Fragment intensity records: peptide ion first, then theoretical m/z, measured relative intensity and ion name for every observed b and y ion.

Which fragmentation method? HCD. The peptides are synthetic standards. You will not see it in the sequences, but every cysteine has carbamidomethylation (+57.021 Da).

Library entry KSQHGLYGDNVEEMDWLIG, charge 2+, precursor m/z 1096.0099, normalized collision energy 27
189.1234;288 <y2>
302.2074;229 <y3>
481.2518;342 <b4>
488.2867;240 <y4>
538.2732;132 <b5>
600.2938;242 <b11²⁺>
651.3573;574 <b6>
664.8151;170 <b12²⁺>
729.3364;1130 <b13²⁺>
794.8566;730 <b14²⁺>
814.4206;563 <b7>
852.3701;5806 <b15²⁺>
945.4098;6675 <b16²⁺>
986.4690;317 <b9>
988.4464;729 <y17²⁺>
1001.9518;10000 <b17²⁺>
1058.4939;4504 <b18²⁺>
1100.5120;230 <b10>
1199.5803;388 <b11>
1328.6229;315 <b12>
1457.6655;212 <b13>

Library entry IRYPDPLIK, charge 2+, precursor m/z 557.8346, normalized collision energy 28
147.1128;1469 <y1>
260.1969;1595 <y2>
270.1924;206 <b2>
323.1714;102 <b5²⁺>
371.6978;993 <b6²⁺>
373.2809;110 <y3>
428.2398;431 <b7²⁺>
433.2558;105 <b3>
470.3337;6646 <y4>
484.7818;164 <b8²⁺>
501.2926;38 <y8²⁺>
585.3607;40 <y5>
645.3355;10000 <b5>
682.4134;164 <y6>
742.3882;682 <b6>
845.4767;292 <y7>
855.4723;3630 <b7>
968.5564;1753 <b8>

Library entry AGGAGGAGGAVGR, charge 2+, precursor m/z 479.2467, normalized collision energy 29
129.0659;1226 <b2>
175.1190;896 <y1>
186.0873;3738 <b3>
232.1404;1517 <y2>
257.1244;2769 <b4>
314.1459;1261 <b5>
371.1674;1488 <b6>
415.2174;1078 <y11²⁺>
442.2045;896 <b7>
443.7281;821 <y12²⁺>
459.2674;2163 <y5>
516.2889;6670 <y6>
587.3260;3784 <y7>
644.3475;5537 <y8>
701.3689;10000 <y9>
772.4060;1152 <y10>
829.4275;780 <y11>

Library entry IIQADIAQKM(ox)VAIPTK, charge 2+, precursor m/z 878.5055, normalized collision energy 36
147.1128;1829 <y1>
227.1754;1242 <b2>
248.1605;2219 <y2>
345.2133;10000 <y3>
355.2340;1796 <b3>
426.2711;398 <b4>
458.2973;814 <y4>
529.3344;473 <y5>
541.2980;1692 <b5>
564.8077;224 <b10²⁺>
628.4028;235 <y6>
654.3821;663 <b6>
701.3922;83 <y13²⁺>
725.4192;679 <b7>
775.4382;259 <y7>
853.4778;442 <b8>
903.5332;272 <y8>
981.5728;303 <b9>
1031.5918;110 <y9>
1102.6289;618 <y10>
1128.6082;231 <b10>
1227.6765;128 <b11>
1298.7137;264 <b12>
1401.7770;113 <y13>